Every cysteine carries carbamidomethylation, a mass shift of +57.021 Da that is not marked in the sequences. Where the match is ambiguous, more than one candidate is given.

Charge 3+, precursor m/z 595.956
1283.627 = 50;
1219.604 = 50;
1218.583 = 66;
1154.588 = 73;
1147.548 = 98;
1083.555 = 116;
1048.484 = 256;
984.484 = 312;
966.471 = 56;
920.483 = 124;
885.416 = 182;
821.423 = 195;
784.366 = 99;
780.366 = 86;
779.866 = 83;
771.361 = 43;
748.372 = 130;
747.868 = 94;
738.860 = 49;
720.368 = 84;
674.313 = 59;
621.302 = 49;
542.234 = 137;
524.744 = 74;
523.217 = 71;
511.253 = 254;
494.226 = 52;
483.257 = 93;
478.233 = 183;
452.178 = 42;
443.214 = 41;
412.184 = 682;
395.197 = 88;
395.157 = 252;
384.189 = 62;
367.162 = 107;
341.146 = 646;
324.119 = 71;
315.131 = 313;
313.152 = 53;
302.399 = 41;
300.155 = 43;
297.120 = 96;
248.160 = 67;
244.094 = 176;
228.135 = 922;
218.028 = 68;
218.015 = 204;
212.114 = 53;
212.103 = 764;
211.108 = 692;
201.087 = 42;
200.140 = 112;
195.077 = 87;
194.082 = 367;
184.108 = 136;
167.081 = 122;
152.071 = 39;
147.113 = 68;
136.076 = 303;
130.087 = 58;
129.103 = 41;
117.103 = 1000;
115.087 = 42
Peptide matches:
1) VQPNEAVYTK[GG]M[Oxidation]M[Oxidation]TK (0.99)
Formula: C75H124N20O26S2
Calculated monoisotopic mass: 1784.8437 Da
Intensity explained: 62%
Backbone bonds with an ion: 11 of 13
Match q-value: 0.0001
From protein: Glucose-6-phosphate 1-dehydrogenase (G6PD, P11413)
Protein positions: 394-407
Organism: Homo sapiens
Precursor neutral mass: 1784.846 Da
Assigned peaks:
m/z 147.113: y1
m/z 248.160: y2
m/z 395.197: y3
m/z 542.234: y4
m/z 784.366: y5
m/z 885.416: y6
m/z 443.214: y6++
m/z 1048.484: y7
m/z 524.744: y7++
m/z 1147.548: y8
m/z 1218.583: y9
m/z 674.313: y10++
m/z 779.866: y12++
m/z 228.135: b2
m/z 129.103: y1-H2O
m/z 130.087: y1-NH3
m/z 478.233: y4-CH4SO
m/z 821.423: y6-CH4SO
m/z 1083.555: y8-CH4SO
m/z 1154.588: y9-CH4SO
m/z 1283.627: y10-CH4SO
m/z 747.868: y12-CH4SO++
m/z 771.361: y12-NH3++
m/z 211.108: b2-NH3
m/z 621.302: b6-H2O
m/z 720.368: b7-H2O
m/z 984.484: b9-H2O
m/z 200.140: a2
m/z 297.120: internal-NEA-H2O
m/z 300.155: internal-EAV
m/z 315.131: internal-NEA
m/z 341.146: internal-PNE
m/z 412.184: internal-PNEA
m/z 511.253: internal-PNEAV
m/z 136.076: imm Y
m/z 748.372: y12-CH4SO++ isotope
m/z 780.366: y12++ isotope

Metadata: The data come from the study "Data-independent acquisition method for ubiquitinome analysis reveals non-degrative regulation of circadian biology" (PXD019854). Sample: Homo sapiens. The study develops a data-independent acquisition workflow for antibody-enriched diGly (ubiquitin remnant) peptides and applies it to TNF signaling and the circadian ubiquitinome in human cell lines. Lysis in SDC buffer, reduction/alkylation, trypsin/LysC digestion; basic reversed-phase fractionation into 96 fractions concatenated into pools; K-ε-GG antibody diGly enrichment; nanoLC (50 cm C18) on Q Exactive HF-X, DDA Top12 HCD for library. Recorded for this sample: strain: U2OS; material: cells; treatment: MG132 (proteasome inhibitor); dose: 10 µM; time: 4 h; medium: DMEM with 10% fetal bovine serum; extract: diGly (K-ε-GG) antibody enrichment; fraction: pool P2. Proteolysis was carried out with trypsin. Note that fragmentation was by HCD.